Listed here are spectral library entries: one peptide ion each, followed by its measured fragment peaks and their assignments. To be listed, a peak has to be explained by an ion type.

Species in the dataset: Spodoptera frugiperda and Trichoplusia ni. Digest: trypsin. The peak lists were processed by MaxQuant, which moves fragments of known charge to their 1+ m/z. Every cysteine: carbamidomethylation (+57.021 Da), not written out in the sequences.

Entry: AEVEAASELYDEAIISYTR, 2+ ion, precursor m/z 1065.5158
(136.076, 0.12) "imm. Y"
(173.092, 0.21) "a2"
(175.119, 0.32) "y1"
(183.113, 0.12) "internal-IS-H2O"
(201.087, 0.93) "b2"
(201.123, 0.19) "internal-IS"
(211.107, 0.09) "internal-EV-H2O"
(229.118, 0.32) "internal-EV"
(272.124, 0.21) "internal-EAA"
(276.166, 0.10) "y2"
(300.155, 0.63) "b3"
(371.193, 0.13) "internal-VEAA"
(411.184, 0.13) "b4-H2O"
(429.197, 0.22) "b4"
(439.228, 0.20) "y3"
(500.233, 0.14) "b5"
(526.261, 0.74) "y4"
(571.266, 0.10) "b6"
(639.345, 0.45) "y5"
(752.431, 0.20) "y6"
(823.465, 0.33) "y7"
(952.512, 0.56) "y8"
(1067.537, 0.53) "y9"
(1230.600, 1.00) "y10"
(1343.683, 0.65) "y11"
(1472.730, 0.39) "y12"
(1559.755, 0.97) "y13"
(1630.799, 0.54) "y14"
(1701.831, 0.30) "y15"
Probability: 0.99

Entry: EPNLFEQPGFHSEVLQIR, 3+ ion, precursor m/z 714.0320
(110.071, 0.17) "imm. H"
(120.081, 0.26) "imm. F"
(175.119, 0.15) "y1"
(201.123, 0.07) "internal-EV-CO"
(209.092, 0.12) "b2-H2O"
(213.160, 0.07) "internal-VL"
(229.118, 0.06) "internal-EV"
(277.117, 0.08) "internal-FE"
(323.135, 0.93) "b3-H2O"
(436.219, 0.12) "b4-H2O"
(529.345, 0.06) "y4"
(628.412, 0.07) "y5"
(757.456, 0.11) "y6"
(844.489, 0.36) "y7"
(981.546, 0.35) "y8"
(1128.613, 0.07) "y9"
(1185.643, 0.16) "y10"
(1264.678, 0.15) "y11-H2O"
(1282.688, 1.00) "y11"
(1393.728, 0.38) "y12-NH3"
(1521.781, 0.06) "y13-H2O"
Probability: 0.99

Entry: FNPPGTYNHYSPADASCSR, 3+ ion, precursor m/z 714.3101
(110.072, 0.50) "imm. H"
(120.081, 0.99) "imm. F"
(133.043, 0.13) "imm. C(cam)"
(136.076, 0.61) "imm. Y"
(175.119, 0.20) "y1"
(245.092, 0.27) "b2-NH3"
(262.119, 0.51) "b2"
(580.251, 0.56) "y5"
(630.289, 0.18) "internal-PPGTYN"
(670.295, 0.15) "internal-PGTYNH"
(695.276, 0.23) "y6"
(766.314, 0.12) "y7"
(863.367, 1.00) "y8"
(950.399, 0.60) "y9"
(1113.463, 0.25) "y10"
(1250.522, 0.15) "y11"
(1765.730, 0.17) "y16-NH3"
(1782.749, 0.47) "y16"
Probability: 0.99

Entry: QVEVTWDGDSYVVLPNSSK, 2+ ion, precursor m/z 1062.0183
(129.102, 0.06) "y1-H2O"
(136.076, 0.05) "imm. Y"
(147.113, 0.06) "y1"
(159.092, 0.05) "imm. W"
(183.113, 0.24) "internal-VT-H2O"
(200.139, 0.25) "a2"
(201.123, 0.06) "internal-VT"
(210.124, 0.08) "b2-H2O"
(211.108, 0.13) "b2-NH3"
(212.102, 0.07) "internal-PN"
(228.134, 0.20) "b2"
(229.118, 0.07) "internal-VE"
(288.135, 0.05) "internal-TW"
(299.134, 0.07) "internal-PNS"
(321.177, 0.11) "y3"
(339.166, 0.15) "b3-H2O"
(340.148, 0.14) "b3-NH3"
(357.177, 0.26) "b3"
(435.221, 0.06) "y4"
(438.235, 0.06) "b4-H2O"
(439.219, 0.06) "b4-NH3"
(514.262, 0.06) "y5-H2O"
(532.273, 1.00) "y5"
(540.267, 0.09) "b5-NH3"
(627.346, 0.06) "y6-H2O"
(645.357, 0.34) "y6"
(744.427, 0.13) "y7"
(843.495, 0.06) "y8"
(1265.635, 0.08) "y12"
Probability: 0.99

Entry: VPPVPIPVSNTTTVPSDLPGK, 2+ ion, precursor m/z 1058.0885
(129.102, 0.10) "y1-H2O"
(147.113, 0.12) "y1"
(169.134, 0.50) "a2"
(183.149, 0.12) "internal-PI-CO"
(195.113, 0.07) "internal-PP"
(197.128, 0.58) "b2"
(204.134, 0.13) "y2"
(211.144, 0.09) "internal-PI"
(266.186, 0.10) "a3"
(283.177, 0.07) "y3-H2O"
(294.181, 1.00) "b3"
(300.122, 0.19) "internal-PSD"
(301.187, 0.94) "y3"
(365.255, 0.29) "a4"
(385.208, 0.06) "internal-TVPS"
(393.250, 0.32) "b4"
(407.266, 0.09) "internal-PVPI"
(413.205, 0.08) "internal-PSDL"
(414.271, 0.17) "y4"
(499.250, 0.05) "internal-PVSNT"
(504.319, 0.28) "internal-PPVPI"
(575.392, 0.07) "a6"
(603.386, 0.12) "b6"
(713.383, 0.72) "y7"
(812.452, 0.07) "y8"
(913.495, 0.05) "y9"
(1512.787, 0.37) "y15"
(1722.924, 0.19) "y17"
(2016.102, 0.30) "y20"
Probability: 0.99

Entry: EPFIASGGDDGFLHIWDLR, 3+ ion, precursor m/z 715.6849
(110.072, 0.08) "imm. H"
(120.081, 0.86) "imm. F"
(157.134, 0.04) "internal-IA-CO"
(175.119, 0.15) "y1"
(185.129, 0.04) "internal-IA"
(199.108, 0.08) "a2"
(209.092, 0.08) "b2-H2O"
(217.134, 0.05) "internal-PF-CO"
(227.103, 0.07) "b2"
(233.165, 0.47) "internal-FI-CO"
(245.129, 0.07) "internal-PF"
(251.151, 0.06) "internal-LH"
(261.160, 0.07) "internal-FI"
(271.176, 0.04) "y2-NH3"
(288.203, 1.00) "y2"
(356.160, 0.07) "b3-H2O"
(374.171, 0.04) "b3"
(403.232, 0.06) "y3"
(469.245, 0.08) "b4-H2O"
(552.255, 0.05) "internal-HIWD"
(589.310, 0.22) "y4"
(702.394, 0.20) "y5"
(839.453, 0.39) "y6"
(952.538, 0.18) "y7"
(1099.600, 0.05) "y8"
(1156.632, 0.14) "y9"
(1271.645, 0.08) "y10"
(1500.720, 0.07) "y13"
(1587.750, 0.12) "y14"
(1658.796, 0.10) "y15"
Probability: 0.99